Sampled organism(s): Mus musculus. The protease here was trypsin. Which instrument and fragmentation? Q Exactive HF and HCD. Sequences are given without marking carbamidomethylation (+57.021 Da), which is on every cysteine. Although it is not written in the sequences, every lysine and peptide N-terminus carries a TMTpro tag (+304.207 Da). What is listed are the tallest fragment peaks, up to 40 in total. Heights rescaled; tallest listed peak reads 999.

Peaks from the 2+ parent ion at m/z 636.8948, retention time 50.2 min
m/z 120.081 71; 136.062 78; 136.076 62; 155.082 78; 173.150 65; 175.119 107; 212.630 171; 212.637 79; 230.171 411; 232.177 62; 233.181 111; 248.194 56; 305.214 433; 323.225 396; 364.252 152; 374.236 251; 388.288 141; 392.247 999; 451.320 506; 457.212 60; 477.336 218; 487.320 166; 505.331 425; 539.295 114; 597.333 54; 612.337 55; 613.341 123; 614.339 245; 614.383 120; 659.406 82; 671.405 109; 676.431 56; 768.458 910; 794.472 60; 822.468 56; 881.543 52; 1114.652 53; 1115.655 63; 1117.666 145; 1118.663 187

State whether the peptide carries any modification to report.
No modifications to list.

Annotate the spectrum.
y1 (175.119); y5 (671.405); y6 (768.458); y7 (881.543); b1 (392.247); b2 (505.331); b2-H2O (487.320); a1 (364.252); a2 (477.336); cleaved tag (305.214)

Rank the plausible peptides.
SLPRRSPR [0.95]

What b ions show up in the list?
b1 and b2.

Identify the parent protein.
Uncharacterized protein (Gm9859, Q9D605), residues 34 to 41.